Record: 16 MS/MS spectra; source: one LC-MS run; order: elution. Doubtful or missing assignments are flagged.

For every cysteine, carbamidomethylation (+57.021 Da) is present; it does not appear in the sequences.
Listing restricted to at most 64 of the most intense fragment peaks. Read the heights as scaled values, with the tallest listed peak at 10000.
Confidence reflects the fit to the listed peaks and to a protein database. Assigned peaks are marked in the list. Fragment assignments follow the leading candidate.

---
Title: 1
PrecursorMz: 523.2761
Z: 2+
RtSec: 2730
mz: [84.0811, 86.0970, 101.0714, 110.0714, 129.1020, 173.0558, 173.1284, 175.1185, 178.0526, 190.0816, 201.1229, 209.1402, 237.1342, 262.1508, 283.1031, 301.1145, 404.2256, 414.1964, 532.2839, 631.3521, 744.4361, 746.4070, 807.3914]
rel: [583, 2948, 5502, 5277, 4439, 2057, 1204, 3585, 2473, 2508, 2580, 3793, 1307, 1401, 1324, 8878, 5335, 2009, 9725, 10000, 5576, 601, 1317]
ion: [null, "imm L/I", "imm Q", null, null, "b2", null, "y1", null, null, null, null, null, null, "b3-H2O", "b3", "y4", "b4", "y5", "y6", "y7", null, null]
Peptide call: DGQLVQGATR via the M+1 peak
Match probability: 0.99
Theoretical neutral mass: 1043.5360 Da

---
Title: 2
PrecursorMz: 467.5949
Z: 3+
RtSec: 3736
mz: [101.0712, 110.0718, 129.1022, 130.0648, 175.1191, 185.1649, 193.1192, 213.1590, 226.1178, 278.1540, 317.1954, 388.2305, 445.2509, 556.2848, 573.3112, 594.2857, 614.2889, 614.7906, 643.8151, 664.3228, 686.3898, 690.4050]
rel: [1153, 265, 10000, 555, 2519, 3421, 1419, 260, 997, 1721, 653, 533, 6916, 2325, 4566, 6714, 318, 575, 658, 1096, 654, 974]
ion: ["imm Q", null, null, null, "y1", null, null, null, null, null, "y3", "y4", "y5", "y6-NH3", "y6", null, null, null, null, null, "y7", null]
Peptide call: EKQQSLLQGAAAR via the M+1 peak
Match probability: 0.99
Theoretical neutral mass: 1398.7579 Da

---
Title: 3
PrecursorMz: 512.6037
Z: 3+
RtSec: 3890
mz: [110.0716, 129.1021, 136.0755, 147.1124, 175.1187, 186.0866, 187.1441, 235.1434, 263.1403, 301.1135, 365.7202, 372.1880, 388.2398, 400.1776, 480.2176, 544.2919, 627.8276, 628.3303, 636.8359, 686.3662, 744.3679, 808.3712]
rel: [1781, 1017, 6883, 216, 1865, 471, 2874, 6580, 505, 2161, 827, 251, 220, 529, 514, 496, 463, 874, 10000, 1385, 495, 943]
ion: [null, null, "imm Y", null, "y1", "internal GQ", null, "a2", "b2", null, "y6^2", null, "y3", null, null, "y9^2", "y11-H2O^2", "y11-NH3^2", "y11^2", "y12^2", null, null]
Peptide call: YVGQLEDKVDGRR via the M+1 peak
Match probability: 0.99
Theoretical neutral mass: 1533.7900 Da

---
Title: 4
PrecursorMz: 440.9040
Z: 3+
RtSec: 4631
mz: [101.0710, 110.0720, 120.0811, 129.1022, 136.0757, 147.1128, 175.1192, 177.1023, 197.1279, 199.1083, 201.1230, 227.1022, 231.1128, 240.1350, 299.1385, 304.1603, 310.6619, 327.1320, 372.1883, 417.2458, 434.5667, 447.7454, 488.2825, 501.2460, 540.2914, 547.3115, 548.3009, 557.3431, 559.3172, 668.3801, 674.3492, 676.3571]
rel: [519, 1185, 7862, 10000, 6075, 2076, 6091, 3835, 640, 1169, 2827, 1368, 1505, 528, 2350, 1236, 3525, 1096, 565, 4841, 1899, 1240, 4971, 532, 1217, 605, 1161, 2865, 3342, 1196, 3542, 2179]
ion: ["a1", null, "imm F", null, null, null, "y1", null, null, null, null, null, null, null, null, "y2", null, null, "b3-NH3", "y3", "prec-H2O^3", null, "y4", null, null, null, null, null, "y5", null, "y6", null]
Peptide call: QFIEKDAALER via the M+1 peak
Match probability: 0.99
Theoretical neutral mass: 1318.6881 Da

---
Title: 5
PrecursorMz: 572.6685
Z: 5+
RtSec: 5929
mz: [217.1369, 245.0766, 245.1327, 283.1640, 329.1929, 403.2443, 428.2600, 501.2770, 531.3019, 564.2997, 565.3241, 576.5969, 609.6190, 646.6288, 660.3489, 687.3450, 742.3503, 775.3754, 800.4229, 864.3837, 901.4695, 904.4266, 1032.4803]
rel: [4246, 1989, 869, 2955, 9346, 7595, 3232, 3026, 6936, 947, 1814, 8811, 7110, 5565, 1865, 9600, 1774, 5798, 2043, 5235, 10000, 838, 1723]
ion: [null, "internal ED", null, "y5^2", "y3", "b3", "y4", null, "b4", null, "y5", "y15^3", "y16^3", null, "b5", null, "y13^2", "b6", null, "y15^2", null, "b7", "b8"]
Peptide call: RFVQEDEQVDEGEQRDDFAHVPGR via the M+1 peak
Match probability: 0.90
Theoretical neutral mass: 2857.3016 Da

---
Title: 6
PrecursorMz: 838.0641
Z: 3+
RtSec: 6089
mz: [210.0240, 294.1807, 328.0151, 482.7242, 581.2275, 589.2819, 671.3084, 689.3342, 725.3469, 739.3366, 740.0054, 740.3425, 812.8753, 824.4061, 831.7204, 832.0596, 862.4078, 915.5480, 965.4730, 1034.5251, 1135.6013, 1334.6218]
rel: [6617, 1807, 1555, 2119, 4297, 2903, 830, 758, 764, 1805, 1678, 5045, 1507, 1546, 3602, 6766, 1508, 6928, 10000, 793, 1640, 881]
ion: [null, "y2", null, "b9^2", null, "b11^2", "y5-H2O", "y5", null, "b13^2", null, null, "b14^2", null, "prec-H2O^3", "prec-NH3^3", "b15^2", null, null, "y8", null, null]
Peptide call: AMRPGEQHGVNYHFVVHEEFK via the M+1 peak
Match probability: 0.90
Theoretical neutral mass: 2510.1913 Da

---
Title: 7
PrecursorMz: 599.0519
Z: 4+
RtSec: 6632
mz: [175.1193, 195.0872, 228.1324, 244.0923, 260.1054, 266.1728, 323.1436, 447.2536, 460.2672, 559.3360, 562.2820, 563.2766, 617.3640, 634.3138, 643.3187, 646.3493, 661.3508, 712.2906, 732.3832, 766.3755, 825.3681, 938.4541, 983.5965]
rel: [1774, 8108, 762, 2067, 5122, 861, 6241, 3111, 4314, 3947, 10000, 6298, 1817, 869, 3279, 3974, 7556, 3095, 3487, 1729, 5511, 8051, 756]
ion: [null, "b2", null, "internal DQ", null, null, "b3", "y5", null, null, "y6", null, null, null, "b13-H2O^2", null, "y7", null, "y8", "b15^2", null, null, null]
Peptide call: GHQPISVTHTASSLDQAVDGAATK via the M+2 peak
Match probability: 0.65
Alternative assignments: GHQPISVTHTATSVDQAVDGAATK via the M+2 peak (0.25)
The evidence is split between these peptides.

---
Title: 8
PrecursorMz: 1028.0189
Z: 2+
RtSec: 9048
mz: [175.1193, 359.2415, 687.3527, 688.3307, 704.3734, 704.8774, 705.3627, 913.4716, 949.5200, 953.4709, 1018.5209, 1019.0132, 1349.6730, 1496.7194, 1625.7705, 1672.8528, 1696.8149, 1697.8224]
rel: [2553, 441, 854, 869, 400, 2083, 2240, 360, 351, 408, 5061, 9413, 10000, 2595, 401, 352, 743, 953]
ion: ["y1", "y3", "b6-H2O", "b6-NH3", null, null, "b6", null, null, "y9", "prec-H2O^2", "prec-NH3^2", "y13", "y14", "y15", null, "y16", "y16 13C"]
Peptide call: QTKAEFPEGIASYGTDALR via the M+1 peak
Match probability: 0.90
Theoretical neutral mass: 2053.0116 Da

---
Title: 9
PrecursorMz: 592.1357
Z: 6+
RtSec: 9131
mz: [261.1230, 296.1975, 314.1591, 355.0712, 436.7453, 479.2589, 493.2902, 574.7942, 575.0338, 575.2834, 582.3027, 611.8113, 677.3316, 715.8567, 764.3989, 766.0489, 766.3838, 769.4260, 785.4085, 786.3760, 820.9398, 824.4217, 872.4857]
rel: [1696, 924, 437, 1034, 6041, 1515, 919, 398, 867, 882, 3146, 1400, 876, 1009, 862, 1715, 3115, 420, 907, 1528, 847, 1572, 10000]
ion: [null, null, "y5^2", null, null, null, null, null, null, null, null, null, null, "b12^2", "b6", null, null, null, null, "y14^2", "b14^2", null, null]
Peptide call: DILREHIHIDGMPLHVVDTAGLRDTDDHVEK via the M+1 peak
Match probability: 0.60

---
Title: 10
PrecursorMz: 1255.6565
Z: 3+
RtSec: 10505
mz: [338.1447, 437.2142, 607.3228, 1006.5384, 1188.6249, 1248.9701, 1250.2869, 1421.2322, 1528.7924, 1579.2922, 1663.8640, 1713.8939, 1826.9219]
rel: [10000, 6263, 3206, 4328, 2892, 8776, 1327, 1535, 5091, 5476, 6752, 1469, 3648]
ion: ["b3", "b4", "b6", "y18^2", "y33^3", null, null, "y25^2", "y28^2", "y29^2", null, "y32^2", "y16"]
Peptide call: EAHVGLTGGTPN(+0.98)LIYIDGKPAQKLTNDNLVDELEK via the M+1 peak
Match probability: 0.50

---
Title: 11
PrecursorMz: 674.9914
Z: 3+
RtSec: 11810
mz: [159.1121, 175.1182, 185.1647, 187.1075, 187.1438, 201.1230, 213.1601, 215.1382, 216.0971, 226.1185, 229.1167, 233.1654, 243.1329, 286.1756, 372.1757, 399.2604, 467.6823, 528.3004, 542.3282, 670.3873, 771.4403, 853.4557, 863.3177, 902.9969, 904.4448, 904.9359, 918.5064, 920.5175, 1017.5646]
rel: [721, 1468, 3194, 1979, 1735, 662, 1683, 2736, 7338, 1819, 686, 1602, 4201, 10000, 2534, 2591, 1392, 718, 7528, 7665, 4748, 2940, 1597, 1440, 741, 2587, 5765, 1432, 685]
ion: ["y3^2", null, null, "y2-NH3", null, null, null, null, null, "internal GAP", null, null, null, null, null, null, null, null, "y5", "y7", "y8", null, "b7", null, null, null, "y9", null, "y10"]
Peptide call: QACMGWEAAVFTGAPQLGK via the M+1 peak
Match probability: 0.90
Theoretical neutral mass: 2020.9499 Da

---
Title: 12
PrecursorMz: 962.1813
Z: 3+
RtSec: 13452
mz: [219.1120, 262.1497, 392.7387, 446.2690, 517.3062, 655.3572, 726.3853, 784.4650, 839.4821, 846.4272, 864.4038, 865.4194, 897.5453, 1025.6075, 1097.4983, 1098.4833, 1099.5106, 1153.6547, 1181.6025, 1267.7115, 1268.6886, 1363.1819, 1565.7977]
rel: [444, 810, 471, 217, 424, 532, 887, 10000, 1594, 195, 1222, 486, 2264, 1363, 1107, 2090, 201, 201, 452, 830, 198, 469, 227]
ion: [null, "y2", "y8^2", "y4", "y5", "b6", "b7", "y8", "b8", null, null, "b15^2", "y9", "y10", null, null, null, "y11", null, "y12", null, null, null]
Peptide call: FHGSLLALYQDEQLNQQLPGLAALSR via the M+2 peak
Match probability: 0.85
Theoretical neutral mass: 2881.5086 Da

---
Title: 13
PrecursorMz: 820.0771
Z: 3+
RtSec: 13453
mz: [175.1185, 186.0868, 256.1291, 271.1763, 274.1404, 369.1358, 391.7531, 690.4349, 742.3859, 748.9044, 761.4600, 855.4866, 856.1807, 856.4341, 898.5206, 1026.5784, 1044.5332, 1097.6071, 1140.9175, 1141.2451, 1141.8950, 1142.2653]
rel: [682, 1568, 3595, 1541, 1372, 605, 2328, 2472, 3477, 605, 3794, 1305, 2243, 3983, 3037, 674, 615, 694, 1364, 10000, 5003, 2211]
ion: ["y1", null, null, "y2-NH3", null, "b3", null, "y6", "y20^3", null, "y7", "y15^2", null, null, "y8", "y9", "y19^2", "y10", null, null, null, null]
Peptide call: ACHGSYAQLELEAQHAALAFLR via the M+2 peak
Match probability: 0.90
Theoretical neutral mass: 2455.2067 Da

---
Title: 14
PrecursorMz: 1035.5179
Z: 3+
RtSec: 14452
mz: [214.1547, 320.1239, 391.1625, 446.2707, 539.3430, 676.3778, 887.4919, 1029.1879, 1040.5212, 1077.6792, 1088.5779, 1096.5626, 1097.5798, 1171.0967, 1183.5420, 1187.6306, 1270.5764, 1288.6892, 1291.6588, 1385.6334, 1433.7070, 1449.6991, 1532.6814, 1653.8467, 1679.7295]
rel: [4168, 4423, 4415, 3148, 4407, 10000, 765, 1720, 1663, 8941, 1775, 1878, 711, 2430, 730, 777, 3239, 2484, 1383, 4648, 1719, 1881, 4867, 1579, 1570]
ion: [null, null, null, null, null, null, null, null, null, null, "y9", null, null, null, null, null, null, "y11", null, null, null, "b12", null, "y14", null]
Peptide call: EVGMVFQHFNLFPHMTVLENLCLAQK via the M+2 peak
Match probability: 0.60

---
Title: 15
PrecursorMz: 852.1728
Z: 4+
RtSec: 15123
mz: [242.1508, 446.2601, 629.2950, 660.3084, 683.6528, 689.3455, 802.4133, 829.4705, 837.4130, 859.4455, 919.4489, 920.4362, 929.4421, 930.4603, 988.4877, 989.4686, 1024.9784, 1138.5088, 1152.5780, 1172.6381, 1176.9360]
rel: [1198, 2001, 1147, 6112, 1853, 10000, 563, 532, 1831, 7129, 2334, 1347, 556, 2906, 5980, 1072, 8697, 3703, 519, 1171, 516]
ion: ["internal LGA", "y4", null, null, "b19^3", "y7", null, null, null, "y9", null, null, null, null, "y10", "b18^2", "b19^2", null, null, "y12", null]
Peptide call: ERNGVNWYDDSKATNVGAALAAIEGLGADIEGK via the M+1 peak
Match probability: 0.60

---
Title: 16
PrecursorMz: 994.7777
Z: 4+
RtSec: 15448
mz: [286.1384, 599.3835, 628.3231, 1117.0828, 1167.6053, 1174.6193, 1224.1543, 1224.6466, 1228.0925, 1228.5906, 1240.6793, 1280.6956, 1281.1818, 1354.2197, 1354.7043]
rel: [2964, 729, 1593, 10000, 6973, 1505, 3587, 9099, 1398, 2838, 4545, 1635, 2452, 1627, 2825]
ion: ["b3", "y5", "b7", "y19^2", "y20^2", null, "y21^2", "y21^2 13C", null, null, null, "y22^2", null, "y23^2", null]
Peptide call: VADVATAVAAADLVM(+15.99)ILTPDEFQGALYKNEIEPNIKK via the M+2 peak
Match probability: 0.60

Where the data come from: Sample species: Pseudomonas putida KT2440. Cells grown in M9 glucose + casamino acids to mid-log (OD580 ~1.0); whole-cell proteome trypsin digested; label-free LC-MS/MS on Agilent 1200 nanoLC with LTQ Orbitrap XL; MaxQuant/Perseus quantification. The sample: strain: PaW85 (KT2440 isogenic); material: whole cells; genotype: wild type; medium: M9 glucose + casamino acids; time: mid-log phase. The proteins underwent trypsin digestion. MS used: LTQ Orbitrap XL.